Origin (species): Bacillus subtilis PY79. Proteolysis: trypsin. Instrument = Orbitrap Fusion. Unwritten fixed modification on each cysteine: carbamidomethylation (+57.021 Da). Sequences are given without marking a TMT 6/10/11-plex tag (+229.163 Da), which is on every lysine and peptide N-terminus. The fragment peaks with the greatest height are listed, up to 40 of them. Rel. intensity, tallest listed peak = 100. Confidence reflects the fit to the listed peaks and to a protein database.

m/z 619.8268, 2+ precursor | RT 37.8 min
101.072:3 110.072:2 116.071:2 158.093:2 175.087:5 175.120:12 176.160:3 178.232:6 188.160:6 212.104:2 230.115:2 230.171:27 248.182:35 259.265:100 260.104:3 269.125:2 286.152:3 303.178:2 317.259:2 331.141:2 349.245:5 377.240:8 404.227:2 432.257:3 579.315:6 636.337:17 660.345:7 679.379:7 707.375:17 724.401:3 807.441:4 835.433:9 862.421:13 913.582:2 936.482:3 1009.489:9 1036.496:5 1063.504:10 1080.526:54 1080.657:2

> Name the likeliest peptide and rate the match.
FW[Oxidation]GAQTQR (confidence 90%)

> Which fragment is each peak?
230.171 -> tag ion | 636.337 -> b3 | 707.375 -> b4 | 862.421 -> y7 | 175.120 -> y1 | 835.433 -> b5 | 377.240 -> b1 | 660.345 -> y6 | 679.379 -> a4 | 579.315 -> b2 | 349.245 -> a1 | 807.441 -> a5 | 286.152 -> y2-NH3 | 101.072 -> immonium Q | 936.482 -> b6 | 158.093 -> y1-NH3 | 331.141 -> W[Oxidation]GA internal | 303.178 -> y2 | 404.227 -> y3

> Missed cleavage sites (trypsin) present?
Zero missed sites.

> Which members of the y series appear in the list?
y1, y2, y3, y6 and y7.

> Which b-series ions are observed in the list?
b1, b2, b3, b4, b5 and b6.